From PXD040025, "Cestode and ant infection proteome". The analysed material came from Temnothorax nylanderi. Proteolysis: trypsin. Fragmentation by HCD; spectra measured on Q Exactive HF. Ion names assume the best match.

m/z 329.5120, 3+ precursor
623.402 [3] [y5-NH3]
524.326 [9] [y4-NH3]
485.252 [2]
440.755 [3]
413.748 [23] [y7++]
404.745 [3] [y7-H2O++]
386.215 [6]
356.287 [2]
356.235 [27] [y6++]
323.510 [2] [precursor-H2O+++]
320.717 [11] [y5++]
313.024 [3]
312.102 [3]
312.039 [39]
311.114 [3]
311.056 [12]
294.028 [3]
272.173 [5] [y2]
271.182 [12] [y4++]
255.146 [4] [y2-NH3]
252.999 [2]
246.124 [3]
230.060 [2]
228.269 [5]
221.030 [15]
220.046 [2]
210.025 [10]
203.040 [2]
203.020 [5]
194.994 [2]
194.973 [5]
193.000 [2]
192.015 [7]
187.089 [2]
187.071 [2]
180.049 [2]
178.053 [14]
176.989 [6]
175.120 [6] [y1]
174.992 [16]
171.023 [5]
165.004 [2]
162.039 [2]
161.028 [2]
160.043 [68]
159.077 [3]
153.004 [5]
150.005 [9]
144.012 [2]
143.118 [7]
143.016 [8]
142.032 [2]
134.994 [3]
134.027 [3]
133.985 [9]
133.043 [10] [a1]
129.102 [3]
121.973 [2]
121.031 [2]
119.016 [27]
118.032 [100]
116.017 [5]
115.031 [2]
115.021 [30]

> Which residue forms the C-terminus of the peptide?
It is arginine (R).

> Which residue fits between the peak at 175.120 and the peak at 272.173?
The gap equals 97.053 and corresponds to proline (P), which has a residue mass of 97.053.

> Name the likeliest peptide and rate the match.
C(cam)DAVLRPR - 0.99

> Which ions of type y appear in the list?
y1, y2, y4, y5, y6 and y7.

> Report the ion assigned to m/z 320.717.
That peak, m/z 320.717, is y5++: the last 5 residues (VLRPR), charge 2+.

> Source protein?
Fatty acid synthase (LOC112463257, A0A6J1QTV7, Temnothorax curvispinosus), residues 543 to 550; number of other genes with the same peptide: 1.

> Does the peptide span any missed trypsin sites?
Zero.